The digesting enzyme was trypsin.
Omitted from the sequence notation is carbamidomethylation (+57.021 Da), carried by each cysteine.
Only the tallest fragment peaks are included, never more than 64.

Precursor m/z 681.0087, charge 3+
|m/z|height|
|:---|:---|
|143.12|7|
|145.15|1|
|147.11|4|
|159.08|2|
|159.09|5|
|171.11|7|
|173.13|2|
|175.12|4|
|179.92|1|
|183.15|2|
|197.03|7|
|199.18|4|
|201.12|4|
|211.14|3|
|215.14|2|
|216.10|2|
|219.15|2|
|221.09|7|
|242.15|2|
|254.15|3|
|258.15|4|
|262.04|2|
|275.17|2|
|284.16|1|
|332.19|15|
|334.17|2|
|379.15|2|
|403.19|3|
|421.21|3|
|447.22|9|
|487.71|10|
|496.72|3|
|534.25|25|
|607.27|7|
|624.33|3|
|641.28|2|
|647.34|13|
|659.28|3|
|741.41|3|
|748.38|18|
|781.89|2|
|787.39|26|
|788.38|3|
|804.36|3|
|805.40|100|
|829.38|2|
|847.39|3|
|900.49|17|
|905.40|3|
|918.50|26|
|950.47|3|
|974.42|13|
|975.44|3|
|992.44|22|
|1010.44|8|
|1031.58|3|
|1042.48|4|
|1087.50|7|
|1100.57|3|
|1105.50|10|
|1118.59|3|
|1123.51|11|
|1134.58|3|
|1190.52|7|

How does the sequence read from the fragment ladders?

The precursor at m/z 681.0087 with charge 3+ has a neutral mass of 2040.004 Da.

Take water plus a proton (19.018) as the start and read the y series from the C-terminus:
y1 147.11: +128.09 = K
y2 275.17: +128.06 = Q
y3 332.19: +57.02 = G
y4 447.22: +115.03 = D
y5 534.25: +87.03 = S
y6 647.34: +113.09 = L/I
y7 748.38: +101.04 = T
y8 805.40: +57.02 = G
y9 918.50: +113.10 = L/I
y10 1031.58: +113.08 = L/I
From the end of the y ladder to the whole peptide (MH+): 1009.43 = a gap, not read here

b ions in order from the N-terminus, measured from a proton (1.007):
b2 221.09: +220.08 = a gap that could be G + Y
b3 334.17: +113.08 = L/I
b4 421.21: +87.04 = S
b? 607.27: +186.06 = a gap that could be W, or A + D, or E + G
b? 1010.44: +403.17 = a gap, not read here
b? 1123.51: +113.07 = L/I

Combined: {220.08}LS{186.06}{403.17}LLGTLSDGQK. These steps give only the mass of each gap. L = Leu or Ile.

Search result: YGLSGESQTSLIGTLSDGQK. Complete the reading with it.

YG accounts for the 220.08 gap (calc. 220.085).
GE accounts for the 186.06 gap (calc. 186.064).
SQTS accounts for the 403.17 gap (calc. 403.170).
The whole peptide comes to 2040.001 Da, against 2040.004 measured.

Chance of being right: 99%
Peak labels:
y1 147.11
y2 275.17
y3 332.19
y4 447.22
y5 534.25
y6 647.34
y7 748.38
y8 805.40
y9 918.50
y10 1031.58
y11 1118.59
b2 221.09
b3 334.17
b4 421.21
b6 607.27
b10 1010.44
b11 1123.51
y2-NH3 258.15
y8-H2O 787.39
y8-NH3 788.38
y9-H2O 900.49
y11-H2O 1100.57
b4-H2O 403.19
b8-H2O 804.36
b9-H2O 905.40
b10-H2O 992.44
b11-H2O 1105.50
internal GT 159.08
internal GL 171.11
internal LS-CO 173.13
internal LS 201.12
internal TL 215.14
internal SQ 216.10